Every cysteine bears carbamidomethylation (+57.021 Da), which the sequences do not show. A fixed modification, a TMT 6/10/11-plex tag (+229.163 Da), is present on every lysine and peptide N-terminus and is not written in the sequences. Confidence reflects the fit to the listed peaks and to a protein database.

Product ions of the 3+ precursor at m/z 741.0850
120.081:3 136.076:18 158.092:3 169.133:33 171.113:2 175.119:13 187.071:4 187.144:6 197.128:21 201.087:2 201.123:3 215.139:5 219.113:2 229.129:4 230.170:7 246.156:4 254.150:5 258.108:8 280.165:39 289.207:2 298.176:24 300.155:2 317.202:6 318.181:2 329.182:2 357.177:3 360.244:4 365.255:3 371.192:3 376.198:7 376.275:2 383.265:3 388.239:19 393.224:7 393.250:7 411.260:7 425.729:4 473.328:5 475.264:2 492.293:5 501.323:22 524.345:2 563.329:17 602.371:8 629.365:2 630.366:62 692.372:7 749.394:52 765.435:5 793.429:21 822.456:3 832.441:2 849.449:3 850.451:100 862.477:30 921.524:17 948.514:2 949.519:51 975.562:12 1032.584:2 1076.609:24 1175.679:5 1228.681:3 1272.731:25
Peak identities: 120.081 imm. F | 136.076 imm. Y | 158.092 y1-NH3 | 169.133 internal VP-CO | 171.113 internal IG | 175.119 y1 | 187.071 internal GE | 187.144 internal TL-CO | 197.128 internal VP | 201.087 internal EA | 201.123 internal VT | 215.139 internal TL | 219.113 internal FA | 229.129 y2-NH3 | 230.170 intact tag | 246.156 y2 | 254.150 internal GVP | 258.108 internal GEA | 280.165 internal PVT-H2O | 289.207 a1 | 298.176 internal PVT | 300.155 internal IGE | 317.202 b1 | 318.181 internal AVF | 357.177 internal GEAV | 360.244 a2 | 371.192 internal IGEA | 376.198 y3-NH3 | 388.239 b2 | 393.224 y3 | 411.260 internal PVTL | 473.328 a3 | 475.264 y4-NH3 | 492.293 y4 | 501.323 b3 | 524.345 internal PVTLI | 563.329 y5 | 602.371 a4 | 630.366 b4 | 692.372 y6 | 749.394 y7 | 765.435 a5 | 793.429 b5 | 822.456 a6 | 832.441 b6-H2O | 850.451 b6 | 862.477 y8 | 921.524 a7 | 949.519 b7 | 975.562 y9 | 1076.609 y10 | 1175.679 y11 | 1228.681 b10-H2O | 1272.731 y12
Putative IDs:
* SALEYGVPVTLIGEAVFAR	0.99
PTMs: only the fixed ones
Precursor mass error: -1.1 ppm
Intensity explained: 96%
Bonds covered: 18 of 18
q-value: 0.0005
Protein: 6-phosphogluconate dehydrogenase, decarboxylating (PGD, P52209)
Organism: Homo sapiens
Specificity: one end was not made by the enzyme
Order taken from the database: none

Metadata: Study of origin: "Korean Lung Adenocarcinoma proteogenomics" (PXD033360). The sample was obtained from Homo sapiens. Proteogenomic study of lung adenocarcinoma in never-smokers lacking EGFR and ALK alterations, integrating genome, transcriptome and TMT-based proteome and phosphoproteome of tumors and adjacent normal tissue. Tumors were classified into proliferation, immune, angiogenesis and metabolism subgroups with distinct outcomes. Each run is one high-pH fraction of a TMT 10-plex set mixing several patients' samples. Cleaved with trypsin. Note that the data were acquired on Q Exactive with HCD fragmentation.